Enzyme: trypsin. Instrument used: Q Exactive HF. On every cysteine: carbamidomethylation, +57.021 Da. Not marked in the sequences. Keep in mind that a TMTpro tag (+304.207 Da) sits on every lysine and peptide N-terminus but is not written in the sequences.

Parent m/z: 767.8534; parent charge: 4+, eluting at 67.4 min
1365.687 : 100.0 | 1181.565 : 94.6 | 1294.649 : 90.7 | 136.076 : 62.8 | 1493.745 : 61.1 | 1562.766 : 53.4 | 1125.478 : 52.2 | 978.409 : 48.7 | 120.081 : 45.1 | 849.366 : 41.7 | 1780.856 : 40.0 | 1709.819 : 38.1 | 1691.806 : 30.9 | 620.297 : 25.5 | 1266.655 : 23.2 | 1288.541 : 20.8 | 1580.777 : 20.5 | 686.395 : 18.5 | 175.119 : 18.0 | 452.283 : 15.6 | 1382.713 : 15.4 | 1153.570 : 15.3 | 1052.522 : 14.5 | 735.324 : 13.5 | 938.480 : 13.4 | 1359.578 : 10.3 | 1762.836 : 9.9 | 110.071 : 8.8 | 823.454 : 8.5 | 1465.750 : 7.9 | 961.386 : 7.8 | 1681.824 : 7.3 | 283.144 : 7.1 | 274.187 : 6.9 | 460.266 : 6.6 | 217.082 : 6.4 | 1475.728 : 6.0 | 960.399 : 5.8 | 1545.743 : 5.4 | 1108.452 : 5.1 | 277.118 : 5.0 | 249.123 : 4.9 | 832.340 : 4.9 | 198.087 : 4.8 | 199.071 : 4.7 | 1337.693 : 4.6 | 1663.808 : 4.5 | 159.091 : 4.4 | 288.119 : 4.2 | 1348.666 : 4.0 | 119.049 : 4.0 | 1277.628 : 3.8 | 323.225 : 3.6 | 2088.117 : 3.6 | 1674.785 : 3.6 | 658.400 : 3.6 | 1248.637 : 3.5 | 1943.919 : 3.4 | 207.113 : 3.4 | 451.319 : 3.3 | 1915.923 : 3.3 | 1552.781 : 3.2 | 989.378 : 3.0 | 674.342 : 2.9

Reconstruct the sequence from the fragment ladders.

The precursor ion (m/z 767.8534, charge 4+) has a neutral mass of 3067.384 Da.

The y ions, taken from the C-terminus, build up from water plus a proton (19.018):
y1 175.119: +156.101 = R
y2 274.187: +99.068 = V
y3 460.266: +186.079 = W
y4 620.297: +160.031 = C(+57.02)
y5 735.324: +115.027 = D
y6 849.366: +114.042 = N
y7 978.409: +129.043 = E
y8 1125.478: +147.069 = F
y9 1288.541: +163.063 = Y
y10 1359.578: +71.037 = A
End of the y ladder to MH+: 1708.81 = a gap of unknown composition

b series read N-terminus first; origin at a proton (1.007):
b1 452.283: +451.276 = F with the terminal +304.21
b3 686.395: +234.112 = a gap that could be A + Y, or F + S, or H + P
b4 823.454: +137.059 = H
b5 938.480: +115.026 = D
b6 1052.522: +114.042 = N
b7 1181.565: +129.043 = E
b8 1294.649: +113.084 = L/I
b9 1365.687: +71.038 = A
b10 1493.745: +128.058 = Q
b11 1580.777: +87.032 = S
b12 1709.819: +129.042 = E
b13 1780.856: +71.037 = A
b14 1943.919: +163.063 = Y

Sequence with mass gaps: F[gap 234.112]HDNELAQSEAYFENDCWVR. Mass does not tell L from I, so L stands for either.

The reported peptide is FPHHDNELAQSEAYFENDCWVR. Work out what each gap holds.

The gap of 234.112 is PH, calculated 234.112.
Peptide mass: 3067.384 Da (calculated).

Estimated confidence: confident, 99%
Assigned peaks: 1365.687: b9, 1181.565: b7, 1294.649: b8, 136.076: Imm-Y, 1493.745: b10, 1562.766: b11-H2O, 1125.478: y8, 978.409: y7, 120.081: Imm-F, 849.366: y6, 1780.856: b13, 1709.819: b12, 1691.806: b12-H2O, 620.297: y4, 1266.655: a8, 1288.541: y9, 1580.777: b11, 686.395: b3, 175.119: y1, 452.283: b1, 1153.570: a7, 1052.522: b6, 735.324: y5, 938.480: b5, 1359.578: y10, 1762.836: b13-H2O, 110.071: Imm-H, 823.454: b4, 1465.750: a10, 961.386: y7-NH3, 1681.824: a12, 274.187: y2, 460.266: y3, 217.082: int. SE, 1475.728: b10-H2O, 960.399: y7-H2O, 1108.452: y8-NH3, 277.118: int. FE, 249.123: int. FE-CO, 832.340: y6-NH3, 199.071: int. SE-H2O, 1337.693: a9, 159.091: Imm-W, 288.119: int. SEA, 1348.666: b9-NH3, 1277.628: b8-NH3, 658.400: a3, 1943.919: b14, 1915.923: a14, 1552.781: a11, 674.342: b9-H2O²⁺